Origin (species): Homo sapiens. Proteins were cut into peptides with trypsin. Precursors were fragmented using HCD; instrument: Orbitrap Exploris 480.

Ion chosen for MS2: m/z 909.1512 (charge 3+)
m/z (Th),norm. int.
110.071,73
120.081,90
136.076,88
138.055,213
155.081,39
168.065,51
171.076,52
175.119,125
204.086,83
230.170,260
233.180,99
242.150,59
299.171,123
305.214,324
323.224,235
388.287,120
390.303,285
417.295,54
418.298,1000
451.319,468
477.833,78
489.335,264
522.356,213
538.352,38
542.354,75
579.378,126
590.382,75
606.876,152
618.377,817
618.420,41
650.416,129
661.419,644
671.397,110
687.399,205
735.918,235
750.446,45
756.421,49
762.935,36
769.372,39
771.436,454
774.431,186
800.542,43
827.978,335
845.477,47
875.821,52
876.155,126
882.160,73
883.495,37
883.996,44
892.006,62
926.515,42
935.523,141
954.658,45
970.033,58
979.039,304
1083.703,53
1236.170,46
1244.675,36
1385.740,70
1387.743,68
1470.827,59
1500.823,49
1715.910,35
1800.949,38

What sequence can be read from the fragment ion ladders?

A precursor at m/z 909.1512 with charge 3+ means a neutral mass of 2724.432 Da.

y ladder, starting at 19.018 for water plus a proton, read from the C-terminus:
y1 451.319: +432.301 = K(+304.21)
y2 522.356: +71.037 = A
y3 954.658: +432.302 = K(+304.21)
y4 1083.703: +129.045 = E
y? 1470.827: +387.124 = a stretch of undetermined residues
Gap between the last y ion and the whole peptide (MH+): 1254.61 = a stretch of undetermined residues

Start at 1.007 (a proton) and follow the b series from the N-terminus:
b1 418.298: +417.291 = L/I with the terminal +304.21
b2 489.335: +71.037 = A
b3 618.377: +129.042 = E
b4 769.372: +150.995 = C(+47.98)

Joining the ladders at b 769.372 and y 1470.827: 486.25 = a stretch of undetermined residues

Result: (+304.21)-LAEC(+47.98)<gap 486.25><gap 387.124>EK(+304.21)AK(+304.21), incomplete where a mass is shown. L = Leu or Ile.

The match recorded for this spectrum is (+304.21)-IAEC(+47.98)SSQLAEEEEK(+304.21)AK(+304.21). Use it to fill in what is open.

SSQLA accounts for the 486.25 gap (calc. 486.244).
EEE accounts for the 387.124 gap (calc. 387.128).
Peptide mass: 2724.431 Da (calculated).

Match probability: 90%
Explained peaks:
b1: 418.298
b3: 618.377
y1: 451.319
y8 2+: 771.436
y9 2+: 827.978
whole tag: 305.214
y12 2+: 979.039
a1: 390.303
b2: 489.335
y7 2+: 735.918
y2: 522.356
y5 2+: 606.876
y11 2+: 935.523
y6 2+: 671.397
y3 2+: 477.833
y4 2+: 542.354
a3: 590.382
y10 2+: 892.006
y7: 1470.827
internal-QL: 242.150
y12-H2O 2+: 970.033
y4: 1083.703
y3: 954.658
y10-NH3 2+ isotope: 883.996
y11-H2O 2+: 926.515
b4: 769.372
y10-NH3 2+: 883.495